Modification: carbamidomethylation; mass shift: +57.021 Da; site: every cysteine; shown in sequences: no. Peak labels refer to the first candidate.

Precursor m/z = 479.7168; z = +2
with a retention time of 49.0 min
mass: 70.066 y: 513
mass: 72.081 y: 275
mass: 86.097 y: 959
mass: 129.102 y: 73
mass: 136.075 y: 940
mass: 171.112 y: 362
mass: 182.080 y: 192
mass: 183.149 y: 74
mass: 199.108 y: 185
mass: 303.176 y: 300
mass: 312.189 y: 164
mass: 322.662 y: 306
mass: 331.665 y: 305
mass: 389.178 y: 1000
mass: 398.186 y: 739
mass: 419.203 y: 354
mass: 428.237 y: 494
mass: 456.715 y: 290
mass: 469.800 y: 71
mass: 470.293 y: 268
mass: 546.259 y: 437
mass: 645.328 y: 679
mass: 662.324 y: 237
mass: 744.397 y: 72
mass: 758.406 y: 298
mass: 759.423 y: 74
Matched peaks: {"Y immonium": 136.075, "y1": 182.080, "b5-18^2": 322.662, "b5^2": 331.665, "b6^2": 389.178, "b3": 419.203, "b5": 662.324}
Peptide: RFDKDDY
Estimated confidence: 0.75
Observed mass: 957.419 Da
Further peaks fit a co-eluting peptide: TPLVQDGAR [z=2] - b2 199.108, y3 303.176, b3 312.189, y5 546.259, y6 645.328

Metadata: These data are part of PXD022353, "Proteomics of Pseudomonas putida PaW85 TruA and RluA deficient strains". The sample derives from Pseudomonas putida KT2440. The sample: strain: PaW85 (KT2440 isogenic); material: whole cells; genotype: wild type; medium: M9 glucose + casamino acids; time: mid-log phase. The peptides come from proteins digested with trypsin. Instrument for these spectra: LTQ Orbitrap XL.